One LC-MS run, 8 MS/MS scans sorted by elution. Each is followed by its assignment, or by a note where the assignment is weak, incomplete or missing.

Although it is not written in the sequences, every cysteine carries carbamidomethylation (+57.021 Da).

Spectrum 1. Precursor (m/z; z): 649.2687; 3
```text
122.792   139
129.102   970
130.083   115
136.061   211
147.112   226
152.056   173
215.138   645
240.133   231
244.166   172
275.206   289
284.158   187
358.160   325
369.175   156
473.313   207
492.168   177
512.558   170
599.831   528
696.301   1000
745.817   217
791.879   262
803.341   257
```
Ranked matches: unidentified
Neutral mass: 1944.784 Da

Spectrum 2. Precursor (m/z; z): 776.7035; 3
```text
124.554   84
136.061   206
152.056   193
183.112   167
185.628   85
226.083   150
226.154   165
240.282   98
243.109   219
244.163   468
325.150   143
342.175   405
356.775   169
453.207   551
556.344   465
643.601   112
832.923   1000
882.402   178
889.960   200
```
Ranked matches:
1. (pyro)-QVNQISGAHNTSDKQT(ph)PSKPK, 60%
2. (pyro)-QVNQISGAHNTS(ph)DKQTPSKPK, 15%
3. (pyro)-QVNQIS(ph)GAHNTSDKQTPSKPK, 10%
4. (pyro)-QVNQISGAHNT(ph)SDKQTPSKPK, 5%
Positional isomers that this scan does not fully resolve.
Species: Homo sapiens
Neutral mass: 2327.089 Da
Matched peaks under the best match:
* 244.163 = y2
* 556.344 = y5
* 325.150 = b3
* 453.207 = b4
* 226.154 = y2-H2O
* 832.923 = y16-H3PO4^2+
* 183.112 = a2
* 243.109 = int NQ
* 342.175 = int VNQ

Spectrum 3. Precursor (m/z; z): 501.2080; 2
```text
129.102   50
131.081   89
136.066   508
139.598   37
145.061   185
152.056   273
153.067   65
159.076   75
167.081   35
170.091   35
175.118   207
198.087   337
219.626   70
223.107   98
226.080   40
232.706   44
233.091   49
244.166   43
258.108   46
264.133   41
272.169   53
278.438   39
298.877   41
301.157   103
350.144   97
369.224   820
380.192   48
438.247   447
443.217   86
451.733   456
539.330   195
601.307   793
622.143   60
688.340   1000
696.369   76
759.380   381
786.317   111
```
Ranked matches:
1. GSASYS(ph)PPR, 99%
Calculated monoisotopic mass: 1000.4015 Da
Backbone bonds with an ion: 6 of 8
Species: Homo sapiens
Neutral mass: 1000.401 Da
Matched peaks:
* 175.118 = y1
* 272.169 = y2
* 369.224 = y3
* 350.144 = y5^2+
* 786.317 = y6
* 145.061 = b2
* 438.247 = y4-H3PO4
* 219.626 = y4-H3PO4^2+
* 601.307 = y5-H3PO4
* 301.157 = y5-H3PO4^2+
* 688.340 = y6-H3PO4
* 759.380 = y7-H3PO4
* 380.192 = y7-H3PO4^2+
* 198.087 = b3-H2O
* 131.081 = int SA-CO
* 159.076 = int SA

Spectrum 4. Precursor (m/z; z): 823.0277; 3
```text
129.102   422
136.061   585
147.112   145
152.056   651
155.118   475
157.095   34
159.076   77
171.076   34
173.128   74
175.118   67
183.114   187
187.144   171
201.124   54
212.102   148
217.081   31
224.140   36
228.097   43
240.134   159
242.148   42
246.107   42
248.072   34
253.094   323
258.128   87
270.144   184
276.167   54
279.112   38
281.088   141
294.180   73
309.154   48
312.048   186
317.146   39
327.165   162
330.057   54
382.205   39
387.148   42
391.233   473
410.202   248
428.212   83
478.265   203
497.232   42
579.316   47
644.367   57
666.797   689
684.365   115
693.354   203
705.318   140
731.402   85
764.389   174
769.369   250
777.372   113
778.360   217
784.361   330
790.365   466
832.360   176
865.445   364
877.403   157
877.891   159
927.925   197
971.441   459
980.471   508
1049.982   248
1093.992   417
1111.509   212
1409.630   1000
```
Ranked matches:
1. S(ph)ISGTSTSEKPNSMDTANTSPFK, 95%
Calculated monoisotopic mass: 2466.0622 Da
Backbone bonds with an ion: 16 of 22
Species: Homo sapiens
Neutral mass: 2466.061 Da
Matched peaks:
* 147.112 = y1
* 294.180 = y2
* 391.233 = y3
* 478.265 = y4
* 579.316 = y5
* 693.354 = y6
* 764.389 = y7
* 865.445 = y8
* 980.471 = y9
* 1111.509 = y10
* 1409.630 = y13
* 705.318 = y13^2+
* 769.369 = y14^2+
* 877.403 = y16^2+
* 927.925 = y17^2+
* 971.441 = y18^2+
* 1093.992 = y21^2+
* 281.088 = b2
* 129.102 = y1-H2O
* 183.114 = b2-H3PO4
* 270.144 = b3-H3PO4
* 327.165 = b4-H3PO4
* 428.212 = b5-H3PO4
* 832.360 = b9-H3PO4
* 253.094 = a2
* 790.365 = precursor-H3PO4^3+
* 159.076 = int GT
* 173.128 = int IS-CO
* 201.124 = int IS
* 212.102 = int PN
* 217.081 = int SE
* 228.097 = int SGT-H2O
* 246.107 = int SGT

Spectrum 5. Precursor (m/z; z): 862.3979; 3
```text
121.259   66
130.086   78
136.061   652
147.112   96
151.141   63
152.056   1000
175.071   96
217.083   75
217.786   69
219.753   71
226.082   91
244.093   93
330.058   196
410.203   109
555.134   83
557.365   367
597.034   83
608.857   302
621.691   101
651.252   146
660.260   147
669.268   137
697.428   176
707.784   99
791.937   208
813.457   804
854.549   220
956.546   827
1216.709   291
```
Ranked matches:
1. SSSSSSQPEHSAM(ox)LVSTAAS(ph)PSLIK, 85%
2. another sequence or form, 15%
Calculated monoisotopic mass: 2584.1728 Da
Backbone bonds with an ion: 5 of 24
Species: Homo sapiens
Neutral mass: 2584.172 Da
Matched peaks:
* 147.112 = y1
* 557.365 = y5
* 175.071 = b2
* 651.252 = b7
* 660.260 = b13^2+
* 130.086 = y1-NH3
* 697.428 = y7-H3PO4
* 956.546 = y10-H3PO4
* 244.093 = b3-H2O
* 669.268 = int PEHSAM(ox)

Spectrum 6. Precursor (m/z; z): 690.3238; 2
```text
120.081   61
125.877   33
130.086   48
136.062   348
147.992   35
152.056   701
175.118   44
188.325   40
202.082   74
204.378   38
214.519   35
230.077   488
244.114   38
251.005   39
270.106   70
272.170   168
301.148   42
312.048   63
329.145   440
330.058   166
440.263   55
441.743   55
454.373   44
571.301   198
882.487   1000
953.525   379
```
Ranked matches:
1. NDVAPTLMS(ph)VPR, 99%
Calculated monoisotopic mass: 1378.6316 Da
Backbone bonds with an ion: 4 of 11
Species: Homo sapiens
Neutral mass: 1378.633 Da
Matched peaks:
* 175.118 = y1
* 272.170 = y2
* 230.077 = b2
* 329.145 = b3
* 440.263 = y4-H3PO4
* 571.301 = y5-H3PO4
* 882.487 = y8-H3PO4
* 441.743 = y8-H3PO4^2+
* 953.525 = y9-H3PO4
* 202.082 = a2
* 301.148 = a3

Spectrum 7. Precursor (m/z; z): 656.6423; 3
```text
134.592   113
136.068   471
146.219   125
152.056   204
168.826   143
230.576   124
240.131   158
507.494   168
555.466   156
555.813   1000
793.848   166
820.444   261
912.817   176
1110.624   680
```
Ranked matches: not identified
Neutral mass: 1966.905 Da

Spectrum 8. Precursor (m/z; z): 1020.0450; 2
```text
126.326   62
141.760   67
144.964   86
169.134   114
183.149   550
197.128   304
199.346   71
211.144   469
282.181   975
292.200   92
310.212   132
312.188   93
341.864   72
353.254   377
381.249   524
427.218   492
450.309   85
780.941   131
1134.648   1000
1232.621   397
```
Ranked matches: no peptide assigned
Neutral mass: 2038.075 Da

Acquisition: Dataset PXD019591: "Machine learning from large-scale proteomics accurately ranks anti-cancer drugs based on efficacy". Species sampled: Homo sapiens. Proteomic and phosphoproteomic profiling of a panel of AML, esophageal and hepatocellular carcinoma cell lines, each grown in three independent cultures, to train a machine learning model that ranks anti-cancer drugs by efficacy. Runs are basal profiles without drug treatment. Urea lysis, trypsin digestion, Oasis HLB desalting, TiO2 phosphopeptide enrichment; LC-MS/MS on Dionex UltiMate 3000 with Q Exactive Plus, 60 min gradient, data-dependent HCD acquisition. Cleavage enzyme: trypsin. The experiment used Q Exactive Plus as its mass spectrometer.